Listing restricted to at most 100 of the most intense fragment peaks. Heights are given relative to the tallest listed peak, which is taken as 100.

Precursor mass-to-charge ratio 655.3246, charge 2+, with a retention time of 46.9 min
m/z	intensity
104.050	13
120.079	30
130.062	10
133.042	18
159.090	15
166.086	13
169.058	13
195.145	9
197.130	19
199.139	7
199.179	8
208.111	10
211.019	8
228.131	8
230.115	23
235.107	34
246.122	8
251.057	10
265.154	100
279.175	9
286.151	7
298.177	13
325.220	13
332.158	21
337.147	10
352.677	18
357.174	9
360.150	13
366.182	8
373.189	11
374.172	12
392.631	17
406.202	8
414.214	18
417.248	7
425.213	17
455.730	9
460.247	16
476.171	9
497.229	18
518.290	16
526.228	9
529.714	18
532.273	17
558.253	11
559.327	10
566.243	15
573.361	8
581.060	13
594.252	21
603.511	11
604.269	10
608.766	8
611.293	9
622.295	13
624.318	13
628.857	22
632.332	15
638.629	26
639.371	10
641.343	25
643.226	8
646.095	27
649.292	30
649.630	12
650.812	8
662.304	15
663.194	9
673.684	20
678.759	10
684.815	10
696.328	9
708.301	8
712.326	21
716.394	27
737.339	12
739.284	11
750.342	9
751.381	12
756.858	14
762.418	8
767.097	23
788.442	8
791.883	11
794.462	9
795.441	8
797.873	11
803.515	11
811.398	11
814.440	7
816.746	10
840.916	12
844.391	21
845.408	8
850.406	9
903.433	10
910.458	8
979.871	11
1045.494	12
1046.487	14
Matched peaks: y1 = 166.086, y2 = 265.154, y5 = 518.290, y7 = 716.394, b2 = 235.107, b3 = 332.158, b5 = 594.252, b10 = 1045.494, immonium F = 120.079
Match: SFPDFPTPGVVF [very strong]
Mods: none
Monoisotopic mass: 1308.6390 Da
Error: -3.4 ppm
Matched intensity: 19%
Cleavages seen: 6 of 11
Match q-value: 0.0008
Protein match: Adenine phosphoribosyltransferase (APRT, P07741)
Peptide ends: one end was not made by the enzyme

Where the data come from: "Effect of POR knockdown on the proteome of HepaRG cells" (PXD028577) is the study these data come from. Organism of origin: Homo sapiens. Sample conditions: strain: HepaRG; material: differentiated HepaRG cells. The digest was prepared with trypsin. What were the spectra measured on? 6550 iFunnel Q-TOF LC/MS.